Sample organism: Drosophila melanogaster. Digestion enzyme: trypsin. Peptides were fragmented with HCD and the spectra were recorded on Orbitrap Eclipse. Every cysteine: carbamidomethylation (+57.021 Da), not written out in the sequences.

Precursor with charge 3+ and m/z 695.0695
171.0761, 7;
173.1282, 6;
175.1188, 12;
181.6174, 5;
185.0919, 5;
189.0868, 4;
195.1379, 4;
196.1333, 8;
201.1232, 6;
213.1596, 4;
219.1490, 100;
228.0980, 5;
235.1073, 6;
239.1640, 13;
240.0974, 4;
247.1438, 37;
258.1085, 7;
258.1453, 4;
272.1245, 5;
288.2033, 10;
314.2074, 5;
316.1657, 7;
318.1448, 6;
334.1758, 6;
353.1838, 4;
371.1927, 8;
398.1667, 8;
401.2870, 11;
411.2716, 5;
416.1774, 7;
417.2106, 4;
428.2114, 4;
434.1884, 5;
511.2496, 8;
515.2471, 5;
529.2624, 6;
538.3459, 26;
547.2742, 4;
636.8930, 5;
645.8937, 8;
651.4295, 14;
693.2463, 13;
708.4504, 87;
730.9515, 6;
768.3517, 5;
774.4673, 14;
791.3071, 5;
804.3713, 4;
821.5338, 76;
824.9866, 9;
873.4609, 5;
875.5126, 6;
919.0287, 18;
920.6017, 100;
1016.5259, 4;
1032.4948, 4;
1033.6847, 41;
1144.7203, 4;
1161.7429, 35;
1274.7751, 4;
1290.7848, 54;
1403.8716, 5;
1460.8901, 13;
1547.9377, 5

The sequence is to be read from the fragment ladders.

The precursor's neutral mass is 2082.187 Da, given m/z 695.0695 and charge 3+.

y ladder, starting at 19.018 for water plus a proton, read from the C-terminus:
y1 175.1188: +156.1010 = R
y2 288.2033: +113.0845 = L/I
y3 401.2870: +113.0837 = L/I
y4 538.3459: +137.0589 = H
y5 651.4295: +113.0836 = L/I
y6 708.4504: +57.0209 = G
y7 821.5338: +113.0834 = L/I
y8 920.6017: +99.0679 = V
y9 1033.6847: +113.0830 = L/I
y10 1161.7429: +128.0582 = Q
y11 1290.7848: +129.0419 = E
y12 1403.8716: +113.0868 = L/I
y13 1460.8901: +57.0185 = G
y14 1547.9377: +87.0476 = S
Step from the last y ion to MH+: 535.26 = a gap of unknown composition

Reading from the N-terminal end, the b series starts at a proton (1.007):
b2 247.1438: +246.1365 = maybe F + V; order not shown
b3 334.1758: +87.0320 = S

Given the precursor mass, the b ion at 334.1758 and the y ion at 1547.9377 break bonds that are 202.09 apart: maybe A + M, or T + T; order not shown

Result: [246.1365]S[202.09]SGLEQLVLGLHLLR, incomplete where a mass is shown. Leu and Ile weigh the same, so both are written L.

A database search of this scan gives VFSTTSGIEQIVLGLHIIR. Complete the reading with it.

Gap 246.1365 -> VF (246.137)
Gap 202.09 -> TT (202.095)
Its calculated mass is 2082.184 Da, and the precursor gives 2082.187.

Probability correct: 99%
Fragment annotation: 175.1188 is y1, 288.2033 is y2, 401.2870 is y3, 538.3459 is y4, 651.4295 is y5, 708.4504 is y6, 821.5338 is y7, 411.2716 is y7 2+, 920.6017 is y8, 1033.6847 is y9, 1161.7429 is y10, 1290.7848 is y11, 645.8937 is y11 2+, 1403.8716 is y12, 1460.8901 is y13, 730.9515 is y13 2+, 1547.9377 is y14, 774.4673 is y14 2+, 824.9866 is y15 2+, 875.5126 is y16 2+, 919.0287 is y17 2+, 247.1438 is b2, 334.1758 is b3, 1144.7203 is y10-NH3, 636.8930 is y11-H2O 2+, 316.1657 is b3-H2O, 417.2106 is b4-H2O, 1032.4948 is b10-H2O, 219.1490 is a2, 171.0761 is ST-H2O internal, 189.0868 is ST internal, 213.1596 is IV internal, 235.1073 is FS internal, 240.0974 is EQ-H2O internal, 258.1085 is EQ internal, 258.1453 is SGI internal, 353.1838 is IEQ-H2O internal, 371.1927 is IEQ internal, 428.2114 is GIEQ internal